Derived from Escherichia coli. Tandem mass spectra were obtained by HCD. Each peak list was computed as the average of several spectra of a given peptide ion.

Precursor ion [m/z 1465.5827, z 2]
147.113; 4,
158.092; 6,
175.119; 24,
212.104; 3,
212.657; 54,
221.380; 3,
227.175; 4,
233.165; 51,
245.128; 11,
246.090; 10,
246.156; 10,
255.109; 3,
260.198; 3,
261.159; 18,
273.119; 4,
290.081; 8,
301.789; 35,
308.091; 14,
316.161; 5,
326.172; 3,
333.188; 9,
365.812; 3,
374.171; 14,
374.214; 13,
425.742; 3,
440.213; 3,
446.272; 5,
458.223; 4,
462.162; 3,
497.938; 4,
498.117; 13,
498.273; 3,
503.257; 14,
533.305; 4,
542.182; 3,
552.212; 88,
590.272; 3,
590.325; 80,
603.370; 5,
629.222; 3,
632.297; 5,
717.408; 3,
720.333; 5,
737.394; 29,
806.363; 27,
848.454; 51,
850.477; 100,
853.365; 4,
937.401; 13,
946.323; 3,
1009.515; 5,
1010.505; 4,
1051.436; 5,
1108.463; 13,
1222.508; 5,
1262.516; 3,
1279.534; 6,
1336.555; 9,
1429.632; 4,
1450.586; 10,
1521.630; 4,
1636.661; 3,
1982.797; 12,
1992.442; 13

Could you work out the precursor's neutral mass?
Multiplying (m/z − 1.00728) by 2 gives a neutral mass of 2929.151 Da.

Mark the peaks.
175.119: y1 +R
246.156: y2 +A
374.214: y3 +Q
503.257: y4 +E
632.297: y5 +E
806.363: y7 +SS
937.401: y8 +M
1051.436: y9 +N
1108.463: y10 +G
1222.508: y11 +N
1279.534: y12 +G
1336.555: y13 +G
1450.586: y14 +N
1521.630: y15 +A
1636.661: y16 +D
1982.797: y20
158.092: y1-NH3
1262.516: y12-NH3
542.182: b6-H2O

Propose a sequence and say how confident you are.
NDGSEGM(+15.99)LGAGTGMDANGGNGNMSSEEQAR - fairly confident

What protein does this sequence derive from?
Peptidoglycan-associated lipoprotein (pal, P0A912), residues 30 to 59.

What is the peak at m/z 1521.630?
m/z 1521.630 represents y15, namely the last 15 residues (ANGGNGNMSSEEQAR), charge 1+.

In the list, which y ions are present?
y1, y2, y3, y4, y5, y7, y8, y9, y10, y11, y12, y13, y14, y15, y16 and y20.